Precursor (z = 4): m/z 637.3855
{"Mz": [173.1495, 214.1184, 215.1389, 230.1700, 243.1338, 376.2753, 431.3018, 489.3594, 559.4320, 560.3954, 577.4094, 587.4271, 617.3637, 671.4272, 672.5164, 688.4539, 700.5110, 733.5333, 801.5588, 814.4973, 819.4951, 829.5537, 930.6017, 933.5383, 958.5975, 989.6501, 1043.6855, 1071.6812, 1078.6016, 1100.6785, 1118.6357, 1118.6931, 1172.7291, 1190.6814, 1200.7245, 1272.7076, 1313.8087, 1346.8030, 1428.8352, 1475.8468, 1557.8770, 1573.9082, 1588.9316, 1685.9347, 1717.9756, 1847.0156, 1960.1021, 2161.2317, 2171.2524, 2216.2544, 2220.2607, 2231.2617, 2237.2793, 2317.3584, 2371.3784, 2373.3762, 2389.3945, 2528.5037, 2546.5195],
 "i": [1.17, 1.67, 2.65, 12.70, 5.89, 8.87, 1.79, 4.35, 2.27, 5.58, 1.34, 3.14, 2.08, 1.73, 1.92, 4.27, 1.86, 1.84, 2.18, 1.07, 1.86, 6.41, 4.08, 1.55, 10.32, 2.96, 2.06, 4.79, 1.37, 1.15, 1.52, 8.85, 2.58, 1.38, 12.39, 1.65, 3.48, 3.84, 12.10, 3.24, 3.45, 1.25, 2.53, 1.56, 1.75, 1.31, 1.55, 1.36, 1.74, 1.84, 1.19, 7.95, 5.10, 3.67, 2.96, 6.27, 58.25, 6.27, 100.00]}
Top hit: (tmt)-K(tmt)LEELELDEQQK(tmt)K(tmt) (near certain)
PTMs: a TMT 6/10/11-plex tag on the N-terminus, a TMT 6/10/11-plex tag on K1, a TMT 6/10/11-plex tag on K12 and a TMT 6/10/11-plex tag on K13; Elemental formula: C102[13C]16H200N22[15N]4O34; Monoisotopic mass: 2545.5138 Da; Cleavages seen: 12 of 12; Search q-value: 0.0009; Protein: Dual specificity mitogen-activated protein kinase kinase 2 (MAP2K2, P36507); Location: 40-52; Neutral mass: 2545.513 Da; Residues the ladder does not order: none
Ions assigned: whole tag at 230.1700, y1+ at 376.2753, y3++ at 431.3018, a1+ at 559.4320, b1+ at 587.4271, y6++ at 617.3637, a2+ at 672.5164, b2+ at 700.5110, y2+ at 733.5333, a3+ at 801.5588, b3+ at 829.5537, a4+ at 930.6017, b4+ at 958.5975, y4+ at 989.6501, a5+ at 1043.6855, b5+ at 1071.6812, y5-H2O+ at 1100.6785, y5+ at 1118.6931, a6+ at 1172.7291, b6+ at 1200.7245, b7+ at 1313.8087, y7+ at 1346.8030, b8+ at 1428.8352, y8+ at 1475.8468, b9+ at 1557.8770, y9+ at 1588.9316, b10+ at 1685.9347, y10+ at 1717.9756, y11+ at 1847.0156, y12+ at 1960.1021, b12+ at 2171.2524, prec+ at 2546.5195

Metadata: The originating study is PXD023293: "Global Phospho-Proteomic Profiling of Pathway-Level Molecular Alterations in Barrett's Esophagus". This one is from Homo sapiens. Sample conditions: material: esophageal biopsy; multiplexed: Barrett's esophagus, paired adjacent normal and non-Barrett's control biopsies. Proteins were proteolysed with trypsin. Mass spectrometer: Q Exactive HF-X. Note that fragments of known charge are reported as if singly charged.